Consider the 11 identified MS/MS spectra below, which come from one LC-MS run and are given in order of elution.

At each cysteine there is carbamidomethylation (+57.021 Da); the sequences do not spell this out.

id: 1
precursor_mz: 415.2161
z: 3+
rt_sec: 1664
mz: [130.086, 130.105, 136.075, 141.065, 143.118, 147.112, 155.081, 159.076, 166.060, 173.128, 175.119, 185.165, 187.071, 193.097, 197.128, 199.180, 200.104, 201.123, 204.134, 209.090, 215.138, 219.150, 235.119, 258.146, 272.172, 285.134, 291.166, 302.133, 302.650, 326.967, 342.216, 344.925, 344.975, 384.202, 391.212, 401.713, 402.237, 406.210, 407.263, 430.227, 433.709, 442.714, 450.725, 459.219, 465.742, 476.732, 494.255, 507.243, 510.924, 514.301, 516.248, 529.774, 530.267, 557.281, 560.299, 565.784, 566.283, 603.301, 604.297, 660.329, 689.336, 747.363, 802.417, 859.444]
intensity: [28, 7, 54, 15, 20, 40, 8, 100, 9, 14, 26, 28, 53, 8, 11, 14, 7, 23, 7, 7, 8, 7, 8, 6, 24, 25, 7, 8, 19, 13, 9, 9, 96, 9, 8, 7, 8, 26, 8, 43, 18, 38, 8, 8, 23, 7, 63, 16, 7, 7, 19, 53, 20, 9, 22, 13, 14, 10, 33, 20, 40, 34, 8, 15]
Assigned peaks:
  130.086 y(1)-NH3+
  147.112 y(1)+
  185.165 a(2)+
  204.134 y(2)+
  291.166 y(3)+
  342.216 b(3)-H2O+
  384.202 internal VFH
  433.709 y(9)-H2O++
  442.714 y(9)++
  507.243 y(10)-H2O++
  516.248 y(10)++
  565.784 y(11)++
  566.283 y(11)++ iso1
  660.329 y(7)+
  747.363 y(8)+
Proposed peptide: IVFHSGPTNSGK
How sure: firm
Calculated mass: 1242.6357 Da | Precursor error: -7.4 ppm | Bonds covered: 8 of 11 | Protein match: ATP-dependent RNA helicase SUPV3L1, mitochondrial (Supv3l1, G3H6T7) | Precursor neutral mass: 1242.626 Da

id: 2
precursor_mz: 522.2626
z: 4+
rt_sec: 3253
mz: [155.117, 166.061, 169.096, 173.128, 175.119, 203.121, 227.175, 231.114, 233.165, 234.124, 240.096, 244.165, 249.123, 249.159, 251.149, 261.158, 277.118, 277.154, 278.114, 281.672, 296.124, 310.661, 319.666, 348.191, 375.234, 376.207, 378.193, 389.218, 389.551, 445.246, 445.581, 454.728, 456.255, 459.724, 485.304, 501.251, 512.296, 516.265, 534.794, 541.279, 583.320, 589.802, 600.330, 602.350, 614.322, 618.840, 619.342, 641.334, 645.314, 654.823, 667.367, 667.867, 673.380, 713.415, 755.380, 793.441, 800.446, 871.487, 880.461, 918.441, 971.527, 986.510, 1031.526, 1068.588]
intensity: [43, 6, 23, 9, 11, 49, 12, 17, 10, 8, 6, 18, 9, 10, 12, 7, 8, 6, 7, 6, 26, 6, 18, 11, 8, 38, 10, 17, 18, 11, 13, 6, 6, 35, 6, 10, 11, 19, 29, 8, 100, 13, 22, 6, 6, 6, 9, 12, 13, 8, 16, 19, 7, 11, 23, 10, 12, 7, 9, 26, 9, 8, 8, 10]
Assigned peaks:
  175.119 y(1)+
  251.149 b(2)+
  375.234 y(3)+
  378.193 y(6)++
  454.728 b(8)++
  459.724 y(7)++
  512.296 y(4)+
  516.265 y(8)++
  589.802 y(9)++
  641.334 y(5)+
  645.314 y(10)-H2O++
  755.380 y(6)+
  918.441 y(7)+
  1031.526 y(8)+
Proposed peptide: LHKEDGVEFLYNEHTVR
How sure: firm
Calculated mass: 2085.0280 Da | Precursor error: -3.2 ppm | Bonds covered: 9 of 16 | Protein match: Isoleucine--tRNA ligase, cytoplasmic (Iars1, G3HP24) | Precursor neutral mass: 2085.021 Da

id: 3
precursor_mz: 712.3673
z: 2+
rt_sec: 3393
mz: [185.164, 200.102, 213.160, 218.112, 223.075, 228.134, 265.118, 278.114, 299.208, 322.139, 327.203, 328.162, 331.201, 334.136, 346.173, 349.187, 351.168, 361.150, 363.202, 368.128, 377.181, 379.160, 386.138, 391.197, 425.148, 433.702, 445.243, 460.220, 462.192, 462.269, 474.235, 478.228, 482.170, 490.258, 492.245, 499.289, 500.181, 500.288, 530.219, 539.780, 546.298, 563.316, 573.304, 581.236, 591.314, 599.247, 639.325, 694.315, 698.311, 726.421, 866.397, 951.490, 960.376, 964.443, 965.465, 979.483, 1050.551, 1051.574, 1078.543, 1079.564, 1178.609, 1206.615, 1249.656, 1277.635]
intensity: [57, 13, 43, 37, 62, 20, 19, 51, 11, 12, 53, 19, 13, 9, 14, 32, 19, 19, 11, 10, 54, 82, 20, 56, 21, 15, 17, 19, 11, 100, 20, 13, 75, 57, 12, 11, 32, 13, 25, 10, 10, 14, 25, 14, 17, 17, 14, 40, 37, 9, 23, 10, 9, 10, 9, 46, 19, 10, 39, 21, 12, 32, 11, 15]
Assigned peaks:
  200.102 y(2)-H2O+
  218.112 y(2)+
  328.162 y(3)-H2O+
  346.173 y(3)+
  433.702 b(8)++
  445.243 y(4)+
  530.219 b(4)+
  539.780 b(10)++
  639.325 b(12)++
  698.311 b(6)+
  726.421 y(7)+
  866.397 b(8)+
  951.490 a(9)+
  979.483 b(9)+
  1050.551 a(10)+
  1078.543 b(10)+
  1178.609 a(11)+
  1206.615 b(11)+
  1249.656 a(12)+
  1277.635 b(12)+
Proposed peptide: EREDPAPALVQAQ
How sure: good
Calculated mass: 1422.7103 Da | Precursor error: +6.8 ppm | Bonds covered: 7 of 12 | Precursor neutral mass: 1422.720 Da

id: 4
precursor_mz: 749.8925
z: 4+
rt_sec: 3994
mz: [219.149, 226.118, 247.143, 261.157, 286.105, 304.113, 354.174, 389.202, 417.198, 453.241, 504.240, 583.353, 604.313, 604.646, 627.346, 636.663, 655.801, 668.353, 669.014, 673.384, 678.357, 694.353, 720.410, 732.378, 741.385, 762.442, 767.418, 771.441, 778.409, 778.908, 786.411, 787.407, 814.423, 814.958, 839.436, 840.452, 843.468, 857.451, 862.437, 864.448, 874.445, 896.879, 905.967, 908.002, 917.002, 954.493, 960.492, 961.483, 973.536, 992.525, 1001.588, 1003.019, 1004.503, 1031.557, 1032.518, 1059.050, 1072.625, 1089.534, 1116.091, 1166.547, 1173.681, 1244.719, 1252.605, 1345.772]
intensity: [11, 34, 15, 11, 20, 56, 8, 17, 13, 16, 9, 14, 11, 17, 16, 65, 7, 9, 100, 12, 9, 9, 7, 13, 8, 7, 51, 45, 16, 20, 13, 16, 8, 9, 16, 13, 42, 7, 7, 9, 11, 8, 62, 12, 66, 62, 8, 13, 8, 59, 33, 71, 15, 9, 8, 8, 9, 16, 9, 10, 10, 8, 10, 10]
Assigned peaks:
  226.118 internal PQ
  354.174 internal PQGA
  453.241 internal PQGAV
  604.313 y(17)+++
  604.646 y(17)+++ iso1
  636.663 y(18)+++
  668.353 b(6)+
  669.014 y(19)+++
  694.353 y(12)++
  767.418 b(7)+
  778.409 y(14)++
  778.908 y(14)++ iso1
  839.436 y(7)-NH3+
  862.437 y(25)+++
  905.967 y(17)++
  954.493 y(18)++
  992.525 b(9)+
  1003.019 y(19)++
Proposed peptide: KWPQGAVPQPPPSAPATTEVTTTPERPR
How sure: good
Calculated mass: 2995.5516 Da | Precursor error: -3.6 ppm | Bonds covered: 8 of 27 | Precursor neutral mass: 2995.541 Da

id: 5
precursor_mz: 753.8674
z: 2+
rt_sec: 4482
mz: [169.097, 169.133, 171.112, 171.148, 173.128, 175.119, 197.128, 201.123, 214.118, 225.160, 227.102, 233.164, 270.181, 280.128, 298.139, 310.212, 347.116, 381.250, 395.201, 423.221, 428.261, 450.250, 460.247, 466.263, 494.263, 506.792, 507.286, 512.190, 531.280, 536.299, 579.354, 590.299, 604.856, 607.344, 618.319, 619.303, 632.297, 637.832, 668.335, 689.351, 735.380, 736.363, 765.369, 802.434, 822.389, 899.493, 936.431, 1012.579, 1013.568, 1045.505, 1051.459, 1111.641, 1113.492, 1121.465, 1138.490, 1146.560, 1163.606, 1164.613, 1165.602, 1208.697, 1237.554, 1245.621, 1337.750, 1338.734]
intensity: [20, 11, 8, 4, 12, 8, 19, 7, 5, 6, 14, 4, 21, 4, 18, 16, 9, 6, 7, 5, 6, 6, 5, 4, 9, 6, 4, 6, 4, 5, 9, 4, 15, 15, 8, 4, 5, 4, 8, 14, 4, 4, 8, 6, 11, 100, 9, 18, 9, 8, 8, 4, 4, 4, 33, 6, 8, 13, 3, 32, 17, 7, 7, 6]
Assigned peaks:
  171.112 b(2)+
  175.119 y(1)+
  270.181 b(3)+
  395.201 y(3)+
  765.369 y(6)+
  822.389 y(7)+
  936.431 y(8)+
  1051.459 y(9)+
  1121.465 y(10)-NH3+
  1138.490 y(10)+
  1237.554 y(11)+
Proposed peptide: GLVVSDNGPCLGYR
How sure: firm
Calculated mass: 1505.7297 Da | Precursor error: -6.2 ppm | Bonds covered: 9 of 13 | Protein match: Long-chain-fatty-acid--CoA ligase (Acsl5, A0A8C2MK35) | Precursor neutral mass: 1505.720 Da
Probable second peptide in the scan: APEPVLPLASAGGAGAK (2+, m/z 753.42): b(2)+ 169.097, b(3)+ 298.139, y(6)+ 460.247, b(5)+ 494.263, b(6)+ 607.344, y(8)+ 618.319, y(9)+ 689.351, y(10)+ 802.434, y(11)+ 899.493, y(12)+ 1012.579, y(13)+ 1111.641, y(14)+ 1208.697

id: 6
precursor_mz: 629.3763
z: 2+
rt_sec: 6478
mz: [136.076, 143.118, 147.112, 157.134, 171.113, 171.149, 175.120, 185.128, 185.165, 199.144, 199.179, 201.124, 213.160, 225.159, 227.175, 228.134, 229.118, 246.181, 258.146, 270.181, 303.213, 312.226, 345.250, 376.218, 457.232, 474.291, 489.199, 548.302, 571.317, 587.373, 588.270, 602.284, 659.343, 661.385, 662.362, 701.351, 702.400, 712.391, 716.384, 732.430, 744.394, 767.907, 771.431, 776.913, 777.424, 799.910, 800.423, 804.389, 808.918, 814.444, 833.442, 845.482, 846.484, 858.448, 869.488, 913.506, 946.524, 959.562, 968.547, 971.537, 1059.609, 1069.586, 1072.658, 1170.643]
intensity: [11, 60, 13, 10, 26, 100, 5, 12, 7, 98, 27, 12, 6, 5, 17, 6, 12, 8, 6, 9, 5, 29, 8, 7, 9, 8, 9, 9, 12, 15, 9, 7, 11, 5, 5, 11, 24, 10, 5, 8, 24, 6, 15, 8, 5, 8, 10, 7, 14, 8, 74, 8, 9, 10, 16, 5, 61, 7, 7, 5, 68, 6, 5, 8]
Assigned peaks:
  147.112 y(1)+
  171.149 a(2)+
  185.165 internal VI-CO
  199.144 b(2)+
  199.179 internal IL-CO
  201.124 internal DL-CO
  213.160 internal VI
  227.175 internal IL
  229.118 internal DL
  246.181 y(2)+
  312.226 b(3)+
  345.250 y(3)+
  474.291 y(4)+
  489.199 internal MDLE
  587.373 y(5)+
  702.400 y(6)+
  833.442 y(7)+
  913.506 b(8)+
  946.524 y(8)+
  1059.609 y(9)+
Proposed peptide: VVILMDLEVVK
How sure: firm
Calculated mass: 1256.7414 Da | Precursor error: -2.7 ppm | Bonds covered: 9 of 10 | Protein match: Replication protein A subunit (Rpa1, A0A8C2LNG9) | Precursor neutral mass: 1256.738 Da

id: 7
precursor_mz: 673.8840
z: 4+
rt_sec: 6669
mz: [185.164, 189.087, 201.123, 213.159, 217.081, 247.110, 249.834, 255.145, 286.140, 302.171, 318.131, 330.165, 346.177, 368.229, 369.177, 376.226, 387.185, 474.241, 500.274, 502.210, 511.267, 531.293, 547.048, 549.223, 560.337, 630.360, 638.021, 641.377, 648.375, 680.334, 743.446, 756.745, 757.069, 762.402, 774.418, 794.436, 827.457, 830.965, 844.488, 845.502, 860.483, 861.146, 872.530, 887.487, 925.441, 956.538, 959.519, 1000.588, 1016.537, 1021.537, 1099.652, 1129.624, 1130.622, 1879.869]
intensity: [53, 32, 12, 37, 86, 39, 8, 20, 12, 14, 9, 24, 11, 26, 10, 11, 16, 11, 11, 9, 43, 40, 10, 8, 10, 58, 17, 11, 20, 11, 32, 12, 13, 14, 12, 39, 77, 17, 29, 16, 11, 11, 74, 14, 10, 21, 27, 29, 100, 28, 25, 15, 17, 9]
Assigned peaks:
  185.164 a(2)+
  213.159 b(2)+
  648.375 y(12)++
  756.745 y(20)+++
  774.418 y(14)++
  794.436 y(21)+++
  827.457 y(22)+++
  830.965 y(15)++
  860.483 y(23)+++
Proposed peptide: LVVLDEIHLLHDDRGPVLEALVAR
How sure: good
Calculated mass: 2691.5072 Da | Precursor error: -0.1 ppm | Bonds covered: 7 of 23 | Precursor neutral mass: 2691.507 Da

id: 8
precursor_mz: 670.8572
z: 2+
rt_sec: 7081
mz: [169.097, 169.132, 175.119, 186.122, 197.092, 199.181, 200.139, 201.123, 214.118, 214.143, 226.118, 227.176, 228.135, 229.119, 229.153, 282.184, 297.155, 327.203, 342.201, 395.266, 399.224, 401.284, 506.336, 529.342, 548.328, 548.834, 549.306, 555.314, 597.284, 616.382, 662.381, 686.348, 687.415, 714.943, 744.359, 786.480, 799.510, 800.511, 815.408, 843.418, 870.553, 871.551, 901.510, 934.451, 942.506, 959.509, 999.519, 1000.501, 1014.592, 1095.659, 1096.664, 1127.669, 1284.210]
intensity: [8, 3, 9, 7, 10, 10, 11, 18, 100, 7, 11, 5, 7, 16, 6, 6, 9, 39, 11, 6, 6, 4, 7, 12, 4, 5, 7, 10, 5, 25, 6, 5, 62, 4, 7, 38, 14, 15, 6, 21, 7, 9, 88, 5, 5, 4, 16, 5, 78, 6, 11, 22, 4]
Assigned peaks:
  201.123 a(2)+
  229.119 b(2)+
  342.201 b(3)+
  399.224 b(4)+
  597.284 y(5)+
  744.359 y(6)+
  843.418 y(7)+
  942.506 y(8)+
  999.519 y(9)+
Proposed peptide: DLLGVVFYGTEK
How sure: good
Calculated mass: 1339.7024 Da | Precursor error: -1.9 ppm | Bonds covered: 6 of 11 | Precursor neutral mass: 1339.700 Da
Probable second peptide in the scan: SPPSVFAQVPQAPPVLVFK (3+, m/z 670.05): y(4)+ 506.336, b(7)+ 686.348, y(7)+ 799.510, y(10)+ 1095.659

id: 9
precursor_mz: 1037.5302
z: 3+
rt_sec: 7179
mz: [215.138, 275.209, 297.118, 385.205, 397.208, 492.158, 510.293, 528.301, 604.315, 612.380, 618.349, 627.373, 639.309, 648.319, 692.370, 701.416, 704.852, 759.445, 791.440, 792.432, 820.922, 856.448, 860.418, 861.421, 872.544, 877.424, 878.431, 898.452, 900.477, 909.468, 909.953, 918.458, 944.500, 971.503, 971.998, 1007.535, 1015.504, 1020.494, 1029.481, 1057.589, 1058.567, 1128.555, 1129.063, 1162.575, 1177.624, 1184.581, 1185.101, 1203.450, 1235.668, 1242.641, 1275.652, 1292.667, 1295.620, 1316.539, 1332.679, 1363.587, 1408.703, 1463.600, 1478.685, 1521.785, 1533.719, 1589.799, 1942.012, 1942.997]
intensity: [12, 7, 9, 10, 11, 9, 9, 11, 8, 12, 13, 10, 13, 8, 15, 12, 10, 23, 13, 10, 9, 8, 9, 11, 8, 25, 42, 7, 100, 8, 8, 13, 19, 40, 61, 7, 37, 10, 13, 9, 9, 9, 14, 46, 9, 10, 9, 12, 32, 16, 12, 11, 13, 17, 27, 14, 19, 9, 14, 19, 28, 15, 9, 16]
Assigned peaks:
  215.138 a(2)+
  639.309 b(13)-H2O++
  648.319 b(13)++
  692.370 b(6)+
  704.852 b(14)++
  791.440 b(7)+
  900.477 y(8)+
  909.953 b(18)-NH3++
  918.458 b(18)++
  971.503 y(18)-H2O++
  971.998 y(18)-NH3++
  1015.504 y(9)+
  1162.575 y(10)+
  1275.652 y(11)+
  1295.620 b(13)+
  1332.679 y(12)+
  1408.703 b(14)+
  1521.785 b(15)+
Proposed peptide: ELAQHLVTDSGSGLIEQGLFDPSLEDIAR
How sure: good
Calculated mass: 3109.5568 Da | Precursor error: +3.9 ppm | Bonds covered: 10 of 28 | Precursor neutral mass: 3109.569 Da

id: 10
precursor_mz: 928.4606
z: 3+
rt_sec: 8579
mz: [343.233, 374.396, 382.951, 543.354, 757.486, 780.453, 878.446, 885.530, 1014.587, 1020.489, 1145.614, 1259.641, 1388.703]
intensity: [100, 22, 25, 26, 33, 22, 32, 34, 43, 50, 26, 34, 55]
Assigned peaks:
  343.233 y(3)+
  543.354 y(5)+
  757.486 y(7)+
  885.530 y(8)+
  1014.587 y(9)+
  1020.489 b(10)+
  1145.614 y(10)+
  1259.641 y(11)+
  1388.703 y(12)+
Proposed peptide: ATFNSDTGLLMMIENMEQTLSLPVK
How sure: good
Calculated mass: 2782.3591 Da | Precursor error: +0.3 ppm | Bonds covered: 9 of 24 | Precursor neutral mass: 2782.360 Da

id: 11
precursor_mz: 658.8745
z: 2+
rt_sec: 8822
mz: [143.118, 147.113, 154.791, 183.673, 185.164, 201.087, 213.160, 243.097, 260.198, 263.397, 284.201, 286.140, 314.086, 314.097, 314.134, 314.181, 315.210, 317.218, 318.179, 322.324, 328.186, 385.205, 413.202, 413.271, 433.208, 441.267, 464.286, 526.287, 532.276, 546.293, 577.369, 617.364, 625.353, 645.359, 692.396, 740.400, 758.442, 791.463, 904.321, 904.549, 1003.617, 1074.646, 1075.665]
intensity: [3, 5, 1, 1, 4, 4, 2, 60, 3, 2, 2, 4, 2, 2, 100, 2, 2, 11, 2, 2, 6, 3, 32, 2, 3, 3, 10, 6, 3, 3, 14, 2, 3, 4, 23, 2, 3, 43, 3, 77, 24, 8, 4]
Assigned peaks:
  147.113 y(1)+
  185.164 internal VL-CO
  201.087 internal EA
  213.160 internal VL
  243.097 b(2)+
  260.198 y(2)+
  286.140 a(3)+
  314.134 b(3)+
  317.218 y(3)+
  318.179 internal LFG
  328.186 internal LVD
  385.205 a(4)+
  413.202 b(4)+
  433.208 internal DLFG
  441.267 internal LVDL
  464.286 y(4)+
  526.287 b(5)+
  577.369 y(5)+
  625.353 b(6)+
  692.396 y(6)+
  791.463 y(7)+
  904.549 y(8)+
  1003.617 y(9)+
  1074.646 y(10)+
Proposed peptide: [Acetyl]-AEAVLVDLFGLK
How sure: firm
Calculated mass: 1315.7388 Da | Precursor error: -3.3 ppm | Bonds covered: 10 of 11 | Protein match: Purine nucleoside phosphorylase LACC1 (Lacc1, G3H846) | Precursor neutral mass: 1315.734 Da

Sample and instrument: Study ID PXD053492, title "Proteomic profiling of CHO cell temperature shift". Species of origin: Cricetulus griseus. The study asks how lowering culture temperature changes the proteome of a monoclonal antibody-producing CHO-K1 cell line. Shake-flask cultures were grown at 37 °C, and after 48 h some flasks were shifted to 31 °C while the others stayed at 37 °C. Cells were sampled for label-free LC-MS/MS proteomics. Recorded for this sample: strain: CHO-K1 (monoclonal antibody producing); material: cells; medium: SFM-II; treatment: 37 °C (no shift). Peptides were produced with trypsin as the protease. These are HCD spectra acquired on Orbitrap Eclipse.